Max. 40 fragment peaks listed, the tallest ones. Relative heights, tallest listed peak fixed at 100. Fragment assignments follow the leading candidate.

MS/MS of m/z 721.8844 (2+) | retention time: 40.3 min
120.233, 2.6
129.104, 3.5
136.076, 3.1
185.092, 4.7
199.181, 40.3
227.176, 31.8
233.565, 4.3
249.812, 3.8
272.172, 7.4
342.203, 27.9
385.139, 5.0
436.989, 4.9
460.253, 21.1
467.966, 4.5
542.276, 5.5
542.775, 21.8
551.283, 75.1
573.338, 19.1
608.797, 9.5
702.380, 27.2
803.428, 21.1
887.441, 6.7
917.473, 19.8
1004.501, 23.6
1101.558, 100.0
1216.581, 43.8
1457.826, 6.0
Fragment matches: 272.172 is y2; 460.253 is y4; 573.338 is y5; 702.380 is y6; 803.428 is y7; 917.473 is y8; 1004.501 is y9; 1101.558 is y10; 551.283 is y10 2+; 1216.581 is y11; 608.797 is y11 2+; 227.176 is b2; 342.203 is b3; 542.276 is y10-H2O 2+; 199.181 is a2; 185.092 is internal-PS
Possible peptides: {"ILDPSNTEISTPR": "99%"}
Formula: C61H103N17O23 | Share of listed intensity explained: 88% | Backbone bonds with an ion: 9 of 12 | Protein match: Rab GTPase-activating protein 1-like (RABGAP1L, Q5R372) | Species: Homo sapiens

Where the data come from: Taxon: Homo sapiens. How were the ions fragmented? By HCD.